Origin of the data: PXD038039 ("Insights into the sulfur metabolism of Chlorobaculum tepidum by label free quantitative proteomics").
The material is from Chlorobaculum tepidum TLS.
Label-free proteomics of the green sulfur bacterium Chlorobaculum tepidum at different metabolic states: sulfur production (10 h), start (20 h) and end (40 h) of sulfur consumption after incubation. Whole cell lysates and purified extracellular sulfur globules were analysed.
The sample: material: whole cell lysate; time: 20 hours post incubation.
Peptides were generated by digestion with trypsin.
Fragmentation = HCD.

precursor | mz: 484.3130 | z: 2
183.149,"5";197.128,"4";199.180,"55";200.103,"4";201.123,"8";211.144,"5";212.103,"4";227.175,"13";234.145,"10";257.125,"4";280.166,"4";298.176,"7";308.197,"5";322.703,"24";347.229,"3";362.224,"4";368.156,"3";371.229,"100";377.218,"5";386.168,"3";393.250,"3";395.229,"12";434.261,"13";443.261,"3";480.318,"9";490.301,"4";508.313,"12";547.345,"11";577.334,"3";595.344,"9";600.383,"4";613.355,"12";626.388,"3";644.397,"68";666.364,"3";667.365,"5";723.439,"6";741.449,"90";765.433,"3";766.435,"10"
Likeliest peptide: LLPPLSISK
Certainty: secure
Modified residues: none
Theoretical neutral mass: 966.6114 Da
Mass error: +0.1 ppm
Bond coverage: 6 of 8
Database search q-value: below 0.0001
Source protein: Acetylornithine aminotransferase (argD, P59316)
Location: 372-380
Residues whose order the peaks leave open: S8-K9
Peaks accounted for: 371.23 [y7++]; 741.45 [y7]; 644.40 [y6]; 199.18 [a2]; 322.70 [y6++]; 434.26 [y4]; 227.18 [b2]; 395.23 [int. PPLS]; 508.31 [int. PPLSI]; 547.35 [y5]; 234.15 [y2]; 595.34 [int. PPLSIS]; 201.12 [int. LS]; 298.18 [int. PLS]; 723.44 [y7-H2O]; 211.14 [int. LP]; 183.15 [int. LP-CO]; 308.20 [int. LPP]; 280.17 [int. PLS-H2O]; 362.22 [y7-H2O++]; 626.39 [y6-H2O]; 347.23 [y3]